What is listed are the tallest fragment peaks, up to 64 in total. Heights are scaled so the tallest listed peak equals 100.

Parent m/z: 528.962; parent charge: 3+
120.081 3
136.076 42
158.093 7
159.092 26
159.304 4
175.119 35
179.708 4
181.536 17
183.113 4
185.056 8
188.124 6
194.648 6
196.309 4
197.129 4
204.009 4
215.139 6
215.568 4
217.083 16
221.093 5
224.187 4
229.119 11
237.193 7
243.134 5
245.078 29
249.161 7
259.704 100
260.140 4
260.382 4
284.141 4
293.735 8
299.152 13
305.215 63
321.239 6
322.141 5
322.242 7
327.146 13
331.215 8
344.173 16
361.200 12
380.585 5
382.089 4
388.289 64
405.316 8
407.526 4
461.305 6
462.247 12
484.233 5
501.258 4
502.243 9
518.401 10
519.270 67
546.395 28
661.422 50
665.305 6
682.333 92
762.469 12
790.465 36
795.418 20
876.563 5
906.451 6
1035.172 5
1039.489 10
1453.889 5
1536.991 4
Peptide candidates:
* K(+304.21)LDELYGTWR | 98%
Modifications: a TMTpro tag on K1
Elemental formula: C67[13C]7H114N16[15N]2O20
Calculated monoisotopic mass: 1583.8632 Da
Share of listed intensity explained: 65%
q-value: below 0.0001
From protein: Large ribosomal subunit protein uL4 (Rpl4, Q9D8E6)
Location: 259-268
Protein's organism: Mus musculus
Assigned peaks: 682.333 = y5+, 519.270 = y4+, 305.215 = cleaved tag, 661.422 = b3+, 136.076 = immonium Y, 790.465 = b4+, 175.119 = y1+, 245.078 = int(DE), 546.395 = b2+, 159.092 = immonium W, 795.418 = y6+, 344.173 = y2-NH3+, 217.083 = int(DE-CO), 762.469 = a4+, 462.247 = y3+, 361.200 = y2+, 229.119 = int(LD), 1039.489 = y8+, 518.401 = a2+, 502.243 = y4-NH3+, 405.316 = a1+, 331.215 = b3++, 158.093 = y1-NH3+, 215.139 = int(EL-CO), 906.451 = y7-H2O+, 665.305 = y5-NH3+, 221.093 = int(YG), 322.141 = int(YGT), 243.134 = int(EL), 501.258 = y4-H2O+, 260.140 = y4++

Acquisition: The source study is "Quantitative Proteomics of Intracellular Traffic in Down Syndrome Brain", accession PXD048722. Species of origin: Mus musculus. The study asks whether chronic fluoxetine treatment in young adulthood changes the synaptic proteome of the cerebral cortex in the Ts65Dn Down syndrome mouse model compared with euploid littermates. Male trisomic and euploid mice received fluoxetine or water from 28 to 88 days of age (4 per group), and synaptic fractions were compared by multiplexed quantitative proteomics. Sample conditions: strain: Ts65Dn x B6C3F1 offspring; material: cerebral cortex synaptic fraction; extract: Triton-insoluble synaptic fraction. The digesting enzyme was trypsin. The data come from Orbitrap Fusion.